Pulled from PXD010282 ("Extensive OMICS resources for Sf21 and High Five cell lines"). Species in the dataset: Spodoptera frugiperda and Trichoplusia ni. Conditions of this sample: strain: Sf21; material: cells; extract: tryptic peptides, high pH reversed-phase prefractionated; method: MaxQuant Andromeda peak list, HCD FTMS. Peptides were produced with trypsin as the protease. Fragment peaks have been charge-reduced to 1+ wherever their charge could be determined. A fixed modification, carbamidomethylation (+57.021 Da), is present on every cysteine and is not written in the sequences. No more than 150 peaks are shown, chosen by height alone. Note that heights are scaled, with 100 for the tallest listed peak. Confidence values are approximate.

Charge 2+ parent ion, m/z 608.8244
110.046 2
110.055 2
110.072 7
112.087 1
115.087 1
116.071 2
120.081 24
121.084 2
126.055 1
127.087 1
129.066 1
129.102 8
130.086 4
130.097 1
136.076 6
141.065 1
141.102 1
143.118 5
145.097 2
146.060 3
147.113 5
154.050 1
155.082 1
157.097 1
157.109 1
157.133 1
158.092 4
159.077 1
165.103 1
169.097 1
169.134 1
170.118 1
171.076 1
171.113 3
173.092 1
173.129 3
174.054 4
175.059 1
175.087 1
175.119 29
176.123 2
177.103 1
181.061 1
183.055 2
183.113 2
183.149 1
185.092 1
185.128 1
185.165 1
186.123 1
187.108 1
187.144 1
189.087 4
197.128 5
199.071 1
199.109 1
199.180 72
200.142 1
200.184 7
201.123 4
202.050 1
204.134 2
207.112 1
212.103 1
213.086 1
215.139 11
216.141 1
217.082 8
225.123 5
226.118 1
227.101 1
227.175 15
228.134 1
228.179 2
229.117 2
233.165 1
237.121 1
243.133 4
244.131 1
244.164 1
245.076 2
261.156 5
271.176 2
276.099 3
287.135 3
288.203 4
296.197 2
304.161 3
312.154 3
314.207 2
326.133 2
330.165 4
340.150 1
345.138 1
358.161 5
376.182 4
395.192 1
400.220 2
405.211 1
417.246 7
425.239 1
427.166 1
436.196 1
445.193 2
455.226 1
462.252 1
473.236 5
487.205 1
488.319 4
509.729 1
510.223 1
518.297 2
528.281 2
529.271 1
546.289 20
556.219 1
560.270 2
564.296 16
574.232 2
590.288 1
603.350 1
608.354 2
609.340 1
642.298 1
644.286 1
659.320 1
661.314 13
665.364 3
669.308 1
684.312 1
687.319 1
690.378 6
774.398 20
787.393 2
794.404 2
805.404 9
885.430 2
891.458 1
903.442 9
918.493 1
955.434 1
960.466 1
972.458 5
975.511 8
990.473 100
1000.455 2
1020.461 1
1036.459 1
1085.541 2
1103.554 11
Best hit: IISELDELER
Est. probability: 99%
Mods: none | Molecular formula: C52H89N13O20 | Intensity explained: 63% | Bonds covered: 9 of 9 | Observed mass: 1215.634 Da | Specificity: one end was not made by the enzyme
Ion assignments: 112.087 imm. R-NH3 | 157.109 y(1)-H2O | 158.092 y(1)-NH3 | 173.129 internal IS-CO | 175.119 y(1) | 176.123 y(1) iso1 | 183.113 internal IS-H2O | 189.087 internal SE-CO | 199.071 internal SE-H2O | 199.180 a(2) | 200.184 a(2) iso1 | 201.123 internal IS | 215.139 internal EL-CO | 216.141 internal EL-CO iso1 | 217.082 internal SE | 225.123 internal EL-H2O | 227.175 b(2) | 228.179 b(2) iso1 | 229.117 internal LD | 243.133 internal EL | 245.076 internal DE | 287.135 y(2)-NH3 | 296.197 b(3)-H2O | 304.161 y(2) | 312.154 internal ISE-H2O | 314.207 b(3) | 330.165 internal ISE | 340.150 internal ELD-H2O | 358.161 internal ELD | 400.220 y(3)-NH3 | 417.246 y(3) | 425.239 b(4)-H2O | 445.193 internal SELD | 487.205 internal ELDE | 528.281 y(4)-H2O | 546.289 y(4) | 644.286 y(5)-NH3 | 661.314 y(5) | 774.398 y(6) | 885.430 y(7)-H2O | 903.442 y(7) | 972.458 y(8)-H2O | 990.473 y(8) | 1085.541 y(9)-H2O | 1103.554 y(9)